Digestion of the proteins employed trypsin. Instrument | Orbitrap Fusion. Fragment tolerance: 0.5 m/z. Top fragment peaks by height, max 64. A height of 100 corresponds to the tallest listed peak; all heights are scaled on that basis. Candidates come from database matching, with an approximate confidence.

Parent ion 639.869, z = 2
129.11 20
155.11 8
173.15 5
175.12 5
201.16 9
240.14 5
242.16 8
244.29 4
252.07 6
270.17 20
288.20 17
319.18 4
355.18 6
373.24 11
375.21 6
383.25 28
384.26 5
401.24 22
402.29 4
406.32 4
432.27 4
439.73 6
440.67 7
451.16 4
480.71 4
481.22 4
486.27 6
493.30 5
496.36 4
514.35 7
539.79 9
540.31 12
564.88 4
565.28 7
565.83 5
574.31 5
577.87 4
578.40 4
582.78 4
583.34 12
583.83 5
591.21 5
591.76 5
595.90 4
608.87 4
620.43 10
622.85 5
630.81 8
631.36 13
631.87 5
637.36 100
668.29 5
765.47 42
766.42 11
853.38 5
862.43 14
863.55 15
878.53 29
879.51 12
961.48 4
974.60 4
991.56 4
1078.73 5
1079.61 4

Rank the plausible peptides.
{"LSSIIKPHNNR": 0.99}

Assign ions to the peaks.
175.12 is y1, 540.31 is y4, 637.36 is y5, 319.18 is y5(2+), 765.47 is y6, 878.53 is y7, 991.56 is y8, 1078.73 is y9, 539.79 is y9(2+), 583.34 is y10(2+), 201.16 is b2, 288.20 is b3, 401.24 is b4, 514.35 is b5, 974.60 is y8-17, 270.17 is b3-18, 383.25 is b4-18, 173.15 is a2, 373.24 is a4, 402.29 is b4 iso1, 766.42 is y6 iso1, 879.51 is y7 iso1, 1079.61 is y9 iso1

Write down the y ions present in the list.
y1, y4, y5, y6, y7, y8, y9 and y10.

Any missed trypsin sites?
None present.

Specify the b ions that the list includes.
b2, b3, b4 and b5.

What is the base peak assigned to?
m/z 637.36 represents y5, namely the last 5 residues (PHNNR), charge 1+.